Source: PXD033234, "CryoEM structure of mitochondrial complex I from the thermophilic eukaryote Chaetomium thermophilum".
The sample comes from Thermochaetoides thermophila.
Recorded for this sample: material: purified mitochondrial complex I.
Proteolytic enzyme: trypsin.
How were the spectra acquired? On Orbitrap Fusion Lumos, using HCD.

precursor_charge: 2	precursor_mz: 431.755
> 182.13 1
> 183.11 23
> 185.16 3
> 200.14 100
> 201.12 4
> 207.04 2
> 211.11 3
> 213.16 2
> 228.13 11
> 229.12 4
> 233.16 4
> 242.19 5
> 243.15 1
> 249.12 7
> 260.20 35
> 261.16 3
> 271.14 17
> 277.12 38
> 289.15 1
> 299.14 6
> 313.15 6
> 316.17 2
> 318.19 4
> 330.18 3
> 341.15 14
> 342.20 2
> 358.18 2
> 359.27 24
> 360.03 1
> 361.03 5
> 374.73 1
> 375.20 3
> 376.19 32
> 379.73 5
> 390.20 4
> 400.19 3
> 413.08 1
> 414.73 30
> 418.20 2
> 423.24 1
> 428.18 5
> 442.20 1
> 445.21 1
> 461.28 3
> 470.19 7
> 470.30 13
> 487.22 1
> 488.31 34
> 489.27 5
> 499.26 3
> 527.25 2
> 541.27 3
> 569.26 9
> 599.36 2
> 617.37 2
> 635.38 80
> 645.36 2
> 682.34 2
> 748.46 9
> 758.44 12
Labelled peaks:
260.20 y2 +IK
359.27 y3 +V
488.31 y4 +E
261.16 b2 +IF
375.20 b3 +N
242.19 y2-H2O
470.30 y4-H2O
243.15 b2-H2O
358.18 b3-NH3
487.22 b4-NH3
233.16 a2
423.24 p-NH3++
342.20 internal-EVI
Shortlist:
- IFNEVIK	75%
Precursor neutral mass: 861.495 Da